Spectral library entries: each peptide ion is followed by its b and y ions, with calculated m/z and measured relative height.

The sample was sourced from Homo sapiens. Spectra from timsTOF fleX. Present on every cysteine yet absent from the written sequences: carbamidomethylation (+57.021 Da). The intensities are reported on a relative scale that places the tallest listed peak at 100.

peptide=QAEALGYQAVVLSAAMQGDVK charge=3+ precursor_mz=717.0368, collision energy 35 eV
1) 906.435; 100% [y9]
2) 932.447; 83% [b9]
3) 1019.519; 42% [y10]
4) 1031.516; 32% [b10]

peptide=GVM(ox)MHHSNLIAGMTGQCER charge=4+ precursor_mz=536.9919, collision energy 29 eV
1) 649.272; 28% [y5]
2) 675.319; 26% [y12++]
3) 910.366; 28% [b8]
4) 1009.419; 23% [y9]
5) 1023.450; 100% [b9]

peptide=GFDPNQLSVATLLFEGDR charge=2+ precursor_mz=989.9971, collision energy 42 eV
1) 623.278; 13% [y5]
2) 849.446; 14% [y7]
3) 859.394; 100% [b8]
4) 950.494; 19% [y8]
5) 958.463; 71% [b9]
6) 1021.531; 53% [y9]
7) 1029.500; 19% [b10]
8) 1207.632; 13% [y11]

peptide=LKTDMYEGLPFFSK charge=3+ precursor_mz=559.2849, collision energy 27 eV
1) 881.407; 18% [b7]
2) 924.483; 84% [y8]
3) 938.429; 52% [b8]
4) 1051.513; 100% [b9]
5) 1087.546; 80% [y9]

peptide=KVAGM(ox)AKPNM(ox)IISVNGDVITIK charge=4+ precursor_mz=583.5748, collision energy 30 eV
1) 815.448; 15% [y15++]
2) 822.434; 40% [b16++]
3) 859.488; 16% [y8]
4) 879.948; 57% [b17++]
5) 913.492; 15% [b9]
6) 958.557; 33% [y9]
7) 1045.589; 100% [y10]
8) 1060.528; 64% [b10]

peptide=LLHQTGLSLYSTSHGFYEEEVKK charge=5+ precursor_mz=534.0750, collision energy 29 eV
1) 798.412; 19% [b15++]
2) 850.478; 20% [b8]
3) 852.399; 100% [y14++]
4) 924.467; 39% [y7]
5) 952.457; 50% [y16++]
6) 963.562; 9% [b9]
7) 1071.536; 25% [y8]
8) 1128.557; 12% [y9]

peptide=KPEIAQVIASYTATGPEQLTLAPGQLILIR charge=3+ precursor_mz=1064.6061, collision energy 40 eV
1) 860.012; 15% [y16++]
2) 909.588; 27% [y8]
3) 910.536; 58% [y17++]
4) 942.989; 59% [b18++]
5) 946.054; 68% [y18++]
6) 950.567; 54% [b9]
7) 980.625; 42% [y9]
8) 999.531; 100% [b19++]
9) 1037.599; 12% [b10]
10) 1050.055; 46% [b20++]
11) 1078.110; 12% [y20++]
12) 1093.709; 67% [y10]
13) 1106.597; 27% [b21++]
14) 1142.115; 65% [b22++]
15) 1194.757; 62% [y11]
16) 1200.662; 34% [b11]
17) 1213.686; 40% [y23++]
18) 1473.795; 12% [b14]

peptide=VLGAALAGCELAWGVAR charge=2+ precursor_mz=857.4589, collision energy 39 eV
1) 901.489; 34% [y8]
2) 942.471; 30% [b10]
3) 1055.555; 100% [b11]
4) 1061.520; 92% [y9]
5) 1118.541; 66% [y10]
6) 1126.593; 18% [b12]
7) 1189.578; 87% [y11]

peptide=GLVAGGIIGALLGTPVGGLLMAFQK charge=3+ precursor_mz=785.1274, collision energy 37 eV
1) 737.401; 40% [y6]
2) 808.466; 18% [y16++]
3) 907.507; 44% [y8]
4) 922.572; 21% [b11]
5) 964.528; 86% [y9]
6) 1035.656; 82% [b12]
7) 1042.600; 48% [y22++]
8) 1063.597; 40% [y10]
9) 1092.678; 86% [b13]
10) 1160.650; 84% [y11]
11) 1389.846; 100% [b16]

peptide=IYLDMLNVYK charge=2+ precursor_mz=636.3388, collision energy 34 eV
1) 636.306; 32% [b5]
2) 863.433; 17% [b7]
3) 882.439; 33% [y7]
4) 995.523; 100% [y8]
5) 1158.586; 23% [y9]